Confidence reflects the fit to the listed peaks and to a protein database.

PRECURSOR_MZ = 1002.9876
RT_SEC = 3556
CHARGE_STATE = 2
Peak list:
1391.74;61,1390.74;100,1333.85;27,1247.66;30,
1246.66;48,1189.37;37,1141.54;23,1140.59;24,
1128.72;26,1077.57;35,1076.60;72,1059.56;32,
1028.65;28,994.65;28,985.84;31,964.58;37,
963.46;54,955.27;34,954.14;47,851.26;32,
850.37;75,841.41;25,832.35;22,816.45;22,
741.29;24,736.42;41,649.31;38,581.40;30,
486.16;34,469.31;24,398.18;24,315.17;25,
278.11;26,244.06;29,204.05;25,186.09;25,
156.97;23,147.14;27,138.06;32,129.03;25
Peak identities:
mz,ion
147.14,y1 +K
278.11,y2 +M
649.31,y6
736.42,y7 +S
850.37,y8 +N
963.46,y9 +L
1076.60,y10 +L
1246.66,y12 +GL
1333.85,y13 +S
1390.74,y14 +G
486.16,b5
816.45,b9
129.03,y1-H2O
832.35,y8-H2O
1059.56,y10-NH3
398.18,b4-NH3
741.29,b8-H2O
851.26,y8 isotope
964.58,y9 isotope
1077.57,y10 isotope
1247.66,y12 isotope
1391.74,y14 isotope
Ranked matches:
1. GNENAEGSGLLLNSTGNVMK [almost certain, 99%]
Mods: none
Calculated monoisotopic mass: 2003.9582 Da
Precursor mass error: +1.2 ppm
Bond coverage: 12 of 19
Protein match: Zinc finger FYVE domain-containing protein (Zfyve9, A2A8R0)
Location: 497-516
Species: Mus musculus
Order not fixed by the main ion series: G1-A5, T15-V18

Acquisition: The sample was taken from Mus musculus. Sample details: strain: Swiss; material: brain synaptic membrane fraction; time: postnatal day 15. The peptides come from proteins digested with trypsin. Run on Orbitrap Fusion, fragmented with HCD. MS2 resolution: low (0.5 m/z tolerance).